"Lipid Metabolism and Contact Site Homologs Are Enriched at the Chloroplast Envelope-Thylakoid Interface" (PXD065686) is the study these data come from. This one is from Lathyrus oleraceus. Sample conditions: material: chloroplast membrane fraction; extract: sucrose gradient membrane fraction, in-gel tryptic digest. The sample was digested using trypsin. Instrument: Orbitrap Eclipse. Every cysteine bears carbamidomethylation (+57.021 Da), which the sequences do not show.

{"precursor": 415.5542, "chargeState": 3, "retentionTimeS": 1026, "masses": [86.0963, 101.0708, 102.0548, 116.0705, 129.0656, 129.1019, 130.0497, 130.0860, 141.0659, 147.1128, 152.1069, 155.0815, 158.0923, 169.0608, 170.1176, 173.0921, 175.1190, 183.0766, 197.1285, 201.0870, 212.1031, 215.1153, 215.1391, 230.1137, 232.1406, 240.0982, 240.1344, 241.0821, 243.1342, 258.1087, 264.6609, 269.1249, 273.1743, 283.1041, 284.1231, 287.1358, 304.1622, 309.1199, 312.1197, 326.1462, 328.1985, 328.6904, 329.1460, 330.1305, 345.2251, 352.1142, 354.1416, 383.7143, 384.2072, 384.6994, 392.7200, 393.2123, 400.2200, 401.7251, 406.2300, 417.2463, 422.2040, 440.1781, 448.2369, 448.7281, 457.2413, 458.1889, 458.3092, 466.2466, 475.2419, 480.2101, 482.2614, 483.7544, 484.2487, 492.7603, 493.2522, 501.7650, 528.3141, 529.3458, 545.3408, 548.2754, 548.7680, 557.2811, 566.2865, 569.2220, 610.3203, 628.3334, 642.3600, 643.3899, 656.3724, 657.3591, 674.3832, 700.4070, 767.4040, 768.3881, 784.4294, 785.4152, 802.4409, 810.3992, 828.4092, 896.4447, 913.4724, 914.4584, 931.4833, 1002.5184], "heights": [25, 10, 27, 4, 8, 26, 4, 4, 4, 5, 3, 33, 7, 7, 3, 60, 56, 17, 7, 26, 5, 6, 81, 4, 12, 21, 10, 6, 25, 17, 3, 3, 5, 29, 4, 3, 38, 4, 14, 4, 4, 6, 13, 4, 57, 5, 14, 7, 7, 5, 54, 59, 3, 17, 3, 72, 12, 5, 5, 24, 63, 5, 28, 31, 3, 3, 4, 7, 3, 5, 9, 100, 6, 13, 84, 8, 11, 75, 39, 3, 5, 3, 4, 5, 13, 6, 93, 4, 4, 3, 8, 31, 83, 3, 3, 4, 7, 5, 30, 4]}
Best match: LEAEQEKLER (99%)
Chemical formula: C52H89N15O20
Error: -0.0 ppm
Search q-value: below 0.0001
Taxon: Pisum sativum
Measured neutral mass: 1243.641 Da
Order not shown by the fragments: none
Fragment ions: 86.0963 immonium L/I, 101.0708 immonium Q, 102.0548 immonium E, 158.0923 y1-NH3, 173.0921 internal EA-CO, 175.1190 y1, 183.0766 internal EA-H2O, 201.0870 internal EA, 215.1391 a2, 230.1137 internal EQ-CO, 240.0982 internal EQ-H2O, 243.1342 b2, 258.1087 internal EQ, 264.6609 y4-NH3(2+), 273.1743 y4(2+), 287.1358 y2-NH3, 304.1622 y2, 312.1197 internal EAE-H2O, 328.6904 y5-H2O(2+), 329.1460 internal AEQ, 330.1305 internal EAE, 392.7200 y6-H2O(2+), 393.2123 y6-NH3(2+), 400.2200 y3-NH3, 401.7251 y6(2+), 417.2463 y3, 457.2413 y7-H2O(2+), 458.1889 internal EAEQ, 466.2466 y7(2+), 492.7603 y8-H2O(2+), 493.2522 y8-NH3(2+), 501.7650 y8(2+), 528.3141 y4-NH3, 545.3408 y4, 557.2811 y9-H2O(2+), 566.2865 y9(2+), 656.3724 y5-H2O, 657.3591 y5-NH3, 674.3832 y5, 784.4294 y6-H2O, 785.4152 y6-NH3, 802.4409 y6, 810.3992 b7-H2O, 828.4092 b7, 913.4724 y7-H2O, 914.4584 y7-NH3, 931.4833 y7, 1002.5184 y8